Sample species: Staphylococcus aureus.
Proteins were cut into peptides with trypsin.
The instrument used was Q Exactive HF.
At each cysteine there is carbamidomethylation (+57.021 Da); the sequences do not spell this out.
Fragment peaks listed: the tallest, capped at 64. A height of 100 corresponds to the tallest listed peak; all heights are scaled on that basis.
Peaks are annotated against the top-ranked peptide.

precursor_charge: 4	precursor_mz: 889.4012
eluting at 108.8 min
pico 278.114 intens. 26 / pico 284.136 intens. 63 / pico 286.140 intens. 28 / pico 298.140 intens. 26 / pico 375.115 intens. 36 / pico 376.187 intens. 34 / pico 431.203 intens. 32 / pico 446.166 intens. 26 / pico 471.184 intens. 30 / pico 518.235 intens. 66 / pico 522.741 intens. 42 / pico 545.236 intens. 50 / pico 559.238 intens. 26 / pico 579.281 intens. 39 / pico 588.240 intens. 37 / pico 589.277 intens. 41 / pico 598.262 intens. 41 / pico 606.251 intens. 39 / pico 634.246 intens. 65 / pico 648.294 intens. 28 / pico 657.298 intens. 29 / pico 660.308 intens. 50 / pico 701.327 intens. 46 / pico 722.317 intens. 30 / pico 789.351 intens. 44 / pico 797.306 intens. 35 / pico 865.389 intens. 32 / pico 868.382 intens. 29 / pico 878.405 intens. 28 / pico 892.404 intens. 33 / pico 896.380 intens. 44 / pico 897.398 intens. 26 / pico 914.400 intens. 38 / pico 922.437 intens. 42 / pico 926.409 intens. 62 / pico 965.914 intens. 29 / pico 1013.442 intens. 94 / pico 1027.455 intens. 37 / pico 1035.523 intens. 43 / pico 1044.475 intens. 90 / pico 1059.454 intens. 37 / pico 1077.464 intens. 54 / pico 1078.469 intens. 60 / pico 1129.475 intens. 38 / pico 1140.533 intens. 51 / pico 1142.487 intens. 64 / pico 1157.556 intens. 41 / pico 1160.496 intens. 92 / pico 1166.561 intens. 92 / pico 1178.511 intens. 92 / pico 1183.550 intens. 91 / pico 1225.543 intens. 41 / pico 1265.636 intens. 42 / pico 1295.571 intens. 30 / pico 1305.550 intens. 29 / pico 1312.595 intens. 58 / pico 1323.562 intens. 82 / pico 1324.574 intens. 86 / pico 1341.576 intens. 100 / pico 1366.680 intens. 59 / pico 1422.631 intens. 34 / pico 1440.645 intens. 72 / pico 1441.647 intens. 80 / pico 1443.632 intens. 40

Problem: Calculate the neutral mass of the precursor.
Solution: With 1.00728 as the proton mass, (m/z − 1.00728) × 4 = 3553.576 Da.

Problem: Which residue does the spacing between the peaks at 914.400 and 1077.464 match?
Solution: The spacing of 163.064 matches tyrosine (Y), whose residue mass is 163.063.

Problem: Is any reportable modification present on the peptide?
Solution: No.

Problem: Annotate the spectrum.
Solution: {"1341.576": "b11", "1013.442": "y10", "1178.511": "b10", "1160.496": "b10-H2O", "1183.550": "y12", "1324.574": "b11-H2O M+1", "1323.562": "b11-H2O", "1441.647": "b12 M+1", "1440.645": "b12", "518.235": "y5", "284.136": "y3", "926.409": "y9", "1078.469": "b9 M+1", "1312.595": "y13", "1077.464": "b9", "545.236": "b5-H2O", "660.308": "y7", "789.351": "y8", "589.277": "y6", "1443.632": "y14", "914.400": "b8", "1059.454": "b9-H2O", "375.115": "internal SDGD", "1422.631": "b12-H2O", "431.203": "y4", "722.317": "y14++", "965.914": "y19++", "286.140": "internal GDL", "446.166": "b4-H2O", "278.114": "internal YN"}

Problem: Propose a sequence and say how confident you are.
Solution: EGYNVVDHYTYVLASDGDLMEGISHEAASFAGH (prob. 99%)

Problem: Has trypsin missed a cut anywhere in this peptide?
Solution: Zero missed sites.

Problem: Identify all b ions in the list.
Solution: b8, b9, b10, b11 and b12.